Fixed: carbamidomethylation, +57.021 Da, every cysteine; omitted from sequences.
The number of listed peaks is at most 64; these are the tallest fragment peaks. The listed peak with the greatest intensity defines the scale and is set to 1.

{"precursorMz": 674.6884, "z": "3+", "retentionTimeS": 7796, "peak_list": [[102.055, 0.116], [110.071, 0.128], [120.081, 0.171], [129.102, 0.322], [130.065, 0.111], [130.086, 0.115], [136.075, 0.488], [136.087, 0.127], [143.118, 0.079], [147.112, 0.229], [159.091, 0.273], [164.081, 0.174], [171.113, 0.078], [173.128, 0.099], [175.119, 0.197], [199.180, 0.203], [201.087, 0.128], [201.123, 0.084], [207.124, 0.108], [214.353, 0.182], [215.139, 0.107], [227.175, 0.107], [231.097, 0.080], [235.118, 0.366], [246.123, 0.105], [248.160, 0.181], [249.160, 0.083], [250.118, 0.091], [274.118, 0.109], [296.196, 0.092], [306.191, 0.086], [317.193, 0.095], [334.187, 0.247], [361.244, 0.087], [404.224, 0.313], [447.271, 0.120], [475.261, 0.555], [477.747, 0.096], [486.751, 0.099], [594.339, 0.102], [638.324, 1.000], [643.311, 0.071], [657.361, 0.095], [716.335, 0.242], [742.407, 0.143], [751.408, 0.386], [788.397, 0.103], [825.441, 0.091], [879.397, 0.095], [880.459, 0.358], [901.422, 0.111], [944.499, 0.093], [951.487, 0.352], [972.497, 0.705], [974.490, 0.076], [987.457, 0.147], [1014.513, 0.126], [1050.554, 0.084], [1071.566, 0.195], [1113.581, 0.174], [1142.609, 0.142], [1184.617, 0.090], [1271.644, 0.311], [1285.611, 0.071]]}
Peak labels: -
Putative peptide: unknown

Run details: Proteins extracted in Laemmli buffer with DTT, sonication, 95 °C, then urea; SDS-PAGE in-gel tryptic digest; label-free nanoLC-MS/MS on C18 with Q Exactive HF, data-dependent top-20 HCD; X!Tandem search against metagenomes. Sample conditions: organism: microbial mat metagenome (Epsilon- and Gammaproteobacteria); material: filamentous microbial biofilm; setting: shallow-water marine gas vent, about 3 m depth; extract: total protein, Laemmli buffer and urea, in-gel trypsin digest; method: label-free nanoLC-MS/MS, C18, Q Exactive HF, data-dependent acquisition. The digestion used trypsin.